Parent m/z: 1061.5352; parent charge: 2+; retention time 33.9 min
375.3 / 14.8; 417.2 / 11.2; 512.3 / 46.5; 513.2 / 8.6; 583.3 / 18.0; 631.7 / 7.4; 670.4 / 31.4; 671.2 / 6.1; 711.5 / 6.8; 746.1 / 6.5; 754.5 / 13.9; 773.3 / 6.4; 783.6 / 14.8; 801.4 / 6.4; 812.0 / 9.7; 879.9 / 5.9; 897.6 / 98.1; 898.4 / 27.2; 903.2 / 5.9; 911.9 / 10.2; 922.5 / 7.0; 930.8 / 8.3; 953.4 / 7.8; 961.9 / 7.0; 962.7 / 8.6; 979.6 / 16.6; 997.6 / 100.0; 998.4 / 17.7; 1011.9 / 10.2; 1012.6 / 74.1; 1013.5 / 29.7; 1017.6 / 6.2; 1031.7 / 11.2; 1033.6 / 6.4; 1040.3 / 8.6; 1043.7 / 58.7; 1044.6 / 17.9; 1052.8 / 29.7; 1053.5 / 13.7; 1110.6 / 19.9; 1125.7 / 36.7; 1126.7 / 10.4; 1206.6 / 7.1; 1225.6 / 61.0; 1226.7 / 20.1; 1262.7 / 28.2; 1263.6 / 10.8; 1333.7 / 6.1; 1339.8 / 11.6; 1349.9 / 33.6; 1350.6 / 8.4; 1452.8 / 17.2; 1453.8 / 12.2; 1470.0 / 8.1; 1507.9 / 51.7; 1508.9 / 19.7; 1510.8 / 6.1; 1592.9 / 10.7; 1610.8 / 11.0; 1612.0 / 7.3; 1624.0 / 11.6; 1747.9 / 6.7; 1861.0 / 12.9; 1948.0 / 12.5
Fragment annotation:
y3+ 375.3
y4+ 512.3
y4+ 13C 513.2
y5+ 583.3
y11++ 631.7
y6+ 670.4
y6+ 13C 671.2
y14++ 754.5
b8+ 773.3
y7+ 783.6
y15++ 812.0
y8+ 897.6
y8+ 13C 898.4
y17++ 911.9
y18-H2O++ 953.4
y18++ 962.7
b10+ 997.6
y19++ 1011.9
y9+ 1012.6
y9+ 13C 1013.5
parent-H2O++ 1052.8
b11+ 1110.6
y10+ 1125.7
y10+ 13C 1126.7
b12+ 1225.6
b12+ 13C 1226.7
y11+ 1262.7
y11+ 13C 1263.6
b13+ 1339.8
y12+ 1349.9
b14+ 1452.8
b14+ 13C 1453.8
y14+ 1507.9
y14+ 13C 1508.9
b16-H2O+ 1592.9
b16+ 1610.8
b16+ 13C 1612.0
b17+ 1747.9
b18+ 1861.0
b19+ 1948.0
Peptide candidates:
  VVTAEDGTSHIDNLSAHLSR: 0.99
Mods: none
Theoretical neutral mass: 2121.0451 Da
Mass error: +5.1 ppm
Cleavages seen: 17 of 19
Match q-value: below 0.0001
Measured neutral mass: 2121.056 Da
Residues the ladder does not order: A4-E5, G7-T8

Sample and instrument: The sample derives from Cutibacterium granulosum DSM 20700. Enzyme used for proteolysis: trypsin. The instrument was Orbitrap Fusion Lumos, and the fragmentation method was CID. Low-resolution MS/MS; allow 0.5 m/z on fragment masses.